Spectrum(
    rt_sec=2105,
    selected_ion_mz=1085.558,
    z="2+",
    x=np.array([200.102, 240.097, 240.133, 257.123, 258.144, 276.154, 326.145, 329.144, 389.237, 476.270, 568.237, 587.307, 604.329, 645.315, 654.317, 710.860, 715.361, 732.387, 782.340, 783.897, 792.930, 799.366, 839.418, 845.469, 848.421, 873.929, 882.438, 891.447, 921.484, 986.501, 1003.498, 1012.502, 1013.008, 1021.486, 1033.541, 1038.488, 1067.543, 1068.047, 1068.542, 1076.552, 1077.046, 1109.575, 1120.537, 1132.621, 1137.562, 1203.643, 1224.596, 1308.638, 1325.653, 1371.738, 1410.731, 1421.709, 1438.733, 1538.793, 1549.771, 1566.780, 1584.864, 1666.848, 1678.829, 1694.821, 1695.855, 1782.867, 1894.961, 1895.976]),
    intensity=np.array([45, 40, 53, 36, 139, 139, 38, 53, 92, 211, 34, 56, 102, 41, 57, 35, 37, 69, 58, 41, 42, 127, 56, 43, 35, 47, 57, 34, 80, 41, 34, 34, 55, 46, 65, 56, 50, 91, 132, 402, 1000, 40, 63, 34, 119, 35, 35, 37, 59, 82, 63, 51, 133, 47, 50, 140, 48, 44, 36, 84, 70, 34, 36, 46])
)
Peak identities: 1077.046 = precursor-NH3^2; 1076.552 = precursor-H2O^2; 476.270 = y4; 1566.780 = b15; 276.154 = y2; 258.144 = y2-H2O; 1438.733 = b14; 799.366 = b7; 1137.562 = b11; 604.329 = y5; 389.237 = y3; 1694.821 = b16; 1371.738 = y13; 921.484 = y17^2; 732.387 = y6; 1033.541 = y9; 1410.731 = a14; 1120.537 = b11-NH3; 1325.653 = b13; 782.340 = b7-NH3; 882.438 = b17-H2O^2; 654.317 = b13-H2O^2; 587.307 = y5-NH3; 839.418 = b16-NH3^2; 1038.488 = b10; 1013.008 = y19-NH3^2; 329.144 = b3; 240.133 = int(PAA); 1421.709 = b14-NH3; 1549.771 = b15-NH3; 1584.864 = y15; 1538.793 = a15; 1895.976 = b18+i; 200.102 = b2; 1666.848 = a16; 845.469 = y7; 792.930 = y15^2; 783.897 = b15^2; 715.361 = y6-NH3; 257.123 = int(QQ); 1894.961 = b18; 1203.643 = y11; 1224.596 = b12; 710.860 = b14-H2O^2; 1132.621 = y10; 1003.498 = b19-H2O^2; 891.447 = b17^2; 1012.502 = b19^2; 568.237 = b5-H2O
Candidate peptides:
- QAEQEGRPAAVSTLQQSLEK 99%
PTMs: none
Bonds covered: 15 of 19
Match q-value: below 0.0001
From protein: Heat shock protein Hsp70 (HSP70F, B7GE61)
Organism: Phaeodactylum tricornutum
Precursor neutral mass: 2169.101 Da
Stretches of unproven order: Q1-A2, Q4-E5, G6-R7, P8-A9

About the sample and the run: Sampled organism(s): Phaeodactylum tricornutum. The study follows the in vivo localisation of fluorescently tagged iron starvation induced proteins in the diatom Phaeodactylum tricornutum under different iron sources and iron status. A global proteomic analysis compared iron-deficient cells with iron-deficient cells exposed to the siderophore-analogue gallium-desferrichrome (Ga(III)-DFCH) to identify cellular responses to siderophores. Sample conditions: material: cells. The peptides come from proteins digested with trypsin. The instrument in this experiment was Q Exactive Plus.